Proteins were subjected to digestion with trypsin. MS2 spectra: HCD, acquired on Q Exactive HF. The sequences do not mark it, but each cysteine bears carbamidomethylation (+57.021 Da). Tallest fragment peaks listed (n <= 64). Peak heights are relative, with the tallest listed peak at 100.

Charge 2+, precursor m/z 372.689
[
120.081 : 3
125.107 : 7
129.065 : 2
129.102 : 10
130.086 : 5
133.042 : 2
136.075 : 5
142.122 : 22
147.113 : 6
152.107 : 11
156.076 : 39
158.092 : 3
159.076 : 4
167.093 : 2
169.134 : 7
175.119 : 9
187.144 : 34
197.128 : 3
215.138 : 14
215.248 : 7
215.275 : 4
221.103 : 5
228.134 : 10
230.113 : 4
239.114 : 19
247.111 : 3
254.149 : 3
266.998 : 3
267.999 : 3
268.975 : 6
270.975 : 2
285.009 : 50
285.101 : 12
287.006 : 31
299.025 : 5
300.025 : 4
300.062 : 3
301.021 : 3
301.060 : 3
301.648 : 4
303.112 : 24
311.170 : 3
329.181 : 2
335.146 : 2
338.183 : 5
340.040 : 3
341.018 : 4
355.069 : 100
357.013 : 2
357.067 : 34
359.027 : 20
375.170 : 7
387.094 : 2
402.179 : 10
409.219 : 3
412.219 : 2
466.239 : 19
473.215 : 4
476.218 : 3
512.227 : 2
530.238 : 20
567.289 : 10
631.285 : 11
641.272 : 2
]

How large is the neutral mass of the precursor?
First m/z − 1.00728, then × 2: 743.363 Da.

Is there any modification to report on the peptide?
Yes, it bears oxidation on M6.

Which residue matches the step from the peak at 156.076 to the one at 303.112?
The observed gap, 147.036, agrees with the residue mass of methionine (M) with oxidation, 147.035.

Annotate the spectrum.
y1 (156.08), y2 (303.11), y3 (402.18), y4 (473.22), y5 (530.24), y6 (631.29), b2 (215.14), y2-CH4SO (239.11), y2-H2O (285.10), y3-CH4SO (338.18), y4-CH4SO (409.22), y5-CH4SO (466.24), y6-CH4SO (567.29), b2-H2O (197.13), b3-H2O (254.15), a2 (187.14), GAV internal (228.13), TGA internal (230.11), TGAV internal (329.18), GAVM(ox) internal (375.17)

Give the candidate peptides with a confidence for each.
LTGAVM(ox)H
Confidence: 99%

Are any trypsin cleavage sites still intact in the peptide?
It has none.